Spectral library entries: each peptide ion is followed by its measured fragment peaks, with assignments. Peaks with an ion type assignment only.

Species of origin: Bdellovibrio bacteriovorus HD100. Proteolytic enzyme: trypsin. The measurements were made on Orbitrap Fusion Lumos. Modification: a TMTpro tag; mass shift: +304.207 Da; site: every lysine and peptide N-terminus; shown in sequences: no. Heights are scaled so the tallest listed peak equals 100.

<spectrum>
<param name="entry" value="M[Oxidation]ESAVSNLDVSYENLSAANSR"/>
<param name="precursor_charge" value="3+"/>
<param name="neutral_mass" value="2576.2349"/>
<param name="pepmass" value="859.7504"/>
<mass>136.075 175.118 202.081 228.133 262.150 293.112 343.160 376.193 430.192 447.229 452.247 518.266 581.289 605.298 650.308 668.322 675.364 711.367 718.380 721.348 739.360 774.432 810.431 832.424 838.429 907.445 925.459 944.447 961.470 975.501 1021.490 1022.478 1039.502 1124.532 1194.532 1203.609 1211.558 1267.613 1310.628 1425.663</mass>
<RelativeIntensity>8 11 20 9 9 9 10 16 20 22 7 17 19 76 9 26 13 10 15 7 100 16 10 38 94 13 26 11 38 11 8 7 19 44 10 12 73 15 19 25</RelativeIntensity>
<annotation>"imm. Y" "y1" "internal SN" "internal NL" "y2" "internal YE" "internal NLD" "y3" "internal SNLD" "y4" "b1" "y5" "b2" "y6" "b3-H2O" "b3" "b4-CH4SO" "a4" "y7" "b4-H2O" "b4" "b5-CH4SO" "a5" "y8" "b5" "b6-H2O" "b6" "y9-NH3" "y9" "b7-CH4SO" "b7-H2O" "b7-NH3" "b7" "y10" "y11-NH3" "b9-CH4SO" "y11" "b9" "y12" "y13"</annotation>
</spectrum>
Confidence: very strong

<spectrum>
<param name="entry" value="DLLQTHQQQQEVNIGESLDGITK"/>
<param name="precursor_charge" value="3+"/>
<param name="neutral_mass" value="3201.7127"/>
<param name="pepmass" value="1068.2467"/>
<mass>451.322 552.369 570.822 634.849 698.881 699.383 722.476 762.904 827.432 837.501 875.519 933.988 934.484 1140.632 1223.682 1224.681</mass>
<RelativeIntensity>57 100 41 60 35 43 92 51 34 43 51 51 90 32 48 51</RelativeIntensity>
<annotation>"y1" "y2" "b7++" "b8++" "b9++" "b9++ M+1" "y4" "b10++" "b11++" "y5" "b5" "b13++" "b13++ M+1" "b7" "y9" "y9 M+1"</annotation>
</spectrum>
Confidence: very strong

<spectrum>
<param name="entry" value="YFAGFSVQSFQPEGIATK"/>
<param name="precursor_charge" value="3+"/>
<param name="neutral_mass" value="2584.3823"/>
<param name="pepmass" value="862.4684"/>
<mass>120.080 199.108 207.112 227.102 235.107 276.133 284.124 297.155 305.214 315.165 397.207 451.320 468.279 501.302 510.306 552.368 565.331 605.392 615.346 623.405 686.382 736.489 743.403 793.510 890.473 922.555 959.495 977.504 1001.595 1019.604 1048.584 1058.562 1076.570 1130.641 1147.664 1204.627 1273.653 1291.667 1566.799</mass>
<RelativeIntensity>30 13 13 15 11 8 26 9 16 6 11 44 24 6 25 65 11 7 27 100 40 15 56 36 42 13 49 62 11 96 6 22 33 10 6 15 9 10 7</RelativeIntensity>
<annotation>"imm. F" "internal PE-CO" "internal FS-CO" "internal PE" "internal FS" "internal FQ" "internal PEG" "internal SVQ-H2O" "intact tag" "internal SVQ" "internal PEGI" "y1" "b1" "y7-H2O++" "y7++" "y2" "y8-H2O++" "y3-H2O" "b2" "y3" "b3" "y4" "b4" "y5" "b5" "y6" "b6-H2O" "b6" "y7-H2O" "y7" "a7" "b7-H2O" "b7" "y8-NH3" "y8" "b8" "b9-H2O" "b9" "b11"</annotation>
</spectrum>
Confidence: very strong

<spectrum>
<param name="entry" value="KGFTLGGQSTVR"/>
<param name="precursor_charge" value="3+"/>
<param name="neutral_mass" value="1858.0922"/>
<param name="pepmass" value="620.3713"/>
<mass>257.161 274.187 305.214 369.262 462.267 471.307 521.832 578.373 606.883 614.367 635.392 699.424 704.364 733.931 742.937 784.460 793.462 817.448 918.492 1065.564 1122.589</mass>
<RelativeIntensity>14 9 38 18 17 24 47 38 15 27 17 33 63 15 14 30 15 47 54 23 100</RelativeIntensity>
<annotation>"y2-NH3" "y2" "intact tag" "b1++" "y4" "b3++" "b4++" "b5++" "b6++" "precursor-H2O+++" "b7++" "b8++" "y7" "b9-H2O++" "b9++" "b10-H2O++" "b10++" "y8" "y9" "y10" "y11"</annotation>
</spectrum>
Confidence: very strong